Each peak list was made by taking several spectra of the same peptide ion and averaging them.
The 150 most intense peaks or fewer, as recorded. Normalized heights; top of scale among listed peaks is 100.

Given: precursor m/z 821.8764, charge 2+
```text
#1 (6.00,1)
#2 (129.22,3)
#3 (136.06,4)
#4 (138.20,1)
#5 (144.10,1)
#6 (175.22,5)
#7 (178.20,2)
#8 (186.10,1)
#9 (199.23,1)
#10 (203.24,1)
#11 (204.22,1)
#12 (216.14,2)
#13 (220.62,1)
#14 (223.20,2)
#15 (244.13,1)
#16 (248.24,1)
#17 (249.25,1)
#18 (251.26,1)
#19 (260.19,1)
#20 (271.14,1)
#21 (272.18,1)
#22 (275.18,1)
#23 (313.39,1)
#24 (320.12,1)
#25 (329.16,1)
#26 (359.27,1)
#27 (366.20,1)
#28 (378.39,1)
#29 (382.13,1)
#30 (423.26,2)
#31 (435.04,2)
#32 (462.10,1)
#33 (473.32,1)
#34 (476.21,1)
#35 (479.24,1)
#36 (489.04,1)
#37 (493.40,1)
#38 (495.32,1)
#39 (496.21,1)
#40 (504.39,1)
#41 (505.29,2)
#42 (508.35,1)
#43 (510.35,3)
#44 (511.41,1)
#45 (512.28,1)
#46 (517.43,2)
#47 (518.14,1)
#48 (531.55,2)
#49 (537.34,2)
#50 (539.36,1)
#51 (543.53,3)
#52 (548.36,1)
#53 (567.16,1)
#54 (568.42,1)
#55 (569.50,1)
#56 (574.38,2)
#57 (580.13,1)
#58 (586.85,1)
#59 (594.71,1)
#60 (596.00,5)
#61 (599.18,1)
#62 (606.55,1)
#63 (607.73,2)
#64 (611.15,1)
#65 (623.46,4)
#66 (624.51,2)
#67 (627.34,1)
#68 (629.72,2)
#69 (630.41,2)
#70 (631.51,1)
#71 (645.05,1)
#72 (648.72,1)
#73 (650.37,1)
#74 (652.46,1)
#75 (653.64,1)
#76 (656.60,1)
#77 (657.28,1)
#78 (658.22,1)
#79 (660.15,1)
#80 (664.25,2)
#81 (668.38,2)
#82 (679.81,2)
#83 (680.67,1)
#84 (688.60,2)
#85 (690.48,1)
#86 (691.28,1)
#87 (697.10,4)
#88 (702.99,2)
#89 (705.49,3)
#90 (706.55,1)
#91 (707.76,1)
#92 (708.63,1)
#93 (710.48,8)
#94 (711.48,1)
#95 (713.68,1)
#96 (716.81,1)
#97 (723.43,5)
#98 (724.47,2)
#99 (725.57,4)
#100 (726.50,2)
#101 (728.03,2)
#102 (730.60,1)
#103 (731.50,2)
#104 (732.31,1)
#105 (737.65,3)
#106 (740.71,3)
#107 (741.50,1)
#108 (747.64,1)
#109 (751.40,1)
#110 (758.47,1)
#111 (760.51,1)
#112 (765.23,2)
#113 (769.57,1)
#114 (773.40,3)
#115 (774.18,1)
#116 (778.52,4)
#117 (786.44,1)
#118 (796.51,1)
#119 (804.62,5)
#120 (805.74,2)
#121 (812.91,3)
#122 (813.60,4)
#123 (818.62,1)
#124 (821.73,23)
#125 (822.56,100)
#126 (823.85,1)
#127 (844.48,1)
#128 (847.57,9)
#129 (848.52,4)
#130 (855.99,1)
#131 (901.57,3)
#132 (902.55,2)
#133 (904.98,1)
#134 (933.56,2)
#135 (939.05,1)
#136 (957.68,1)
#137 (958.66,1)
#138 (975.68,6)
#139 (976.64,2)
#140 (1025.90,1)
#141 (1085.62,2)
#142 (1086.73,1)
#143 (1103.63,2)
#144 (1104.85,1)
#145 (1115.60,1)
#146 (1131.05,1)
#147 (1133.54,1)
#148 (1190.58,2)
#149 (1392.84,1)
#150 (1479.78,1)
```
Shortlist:
1. YSSDSQQHSLSFTR (prob. 0.99)
Modified residues: none; Calculated monoisotopic mass: 1641.7383 Da; Bond coverage: 11 of 13; Residues the ladder does not order: S3-D4, F12-T13
Peak assignments:
  175.22 y1
  223.20 a2
  251.26 b2
  320.12 b3-H2O
  423.26 y3
  510.35 y4
  596.00 y10(2+)
  623.46 y5
  624.51 y5 13C
  650.37 b6-H2O
  668.38 b6
  697.10 y12(2+)
  710.48 y6
  711.48 y6 13C
  740.71 y13(2+)
  812.91 precursor-H2O(2+)
  847.57 y7
  848.52 y7 13C
  975.68 y8
  976.64 y8 13C
  1085.62 y9-H2O
  1086.73 y9-H2O 13C
  1103.63 y9
  1115.60 b10-H2O
  1133.54 b10
  1190.58 y10
  1392.84 y12
  1479.78 y13

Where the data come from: The sample derives from Zea mays. Fragmentation was carried out by HCD. Fragment m/z values are accurate only to about 0.5.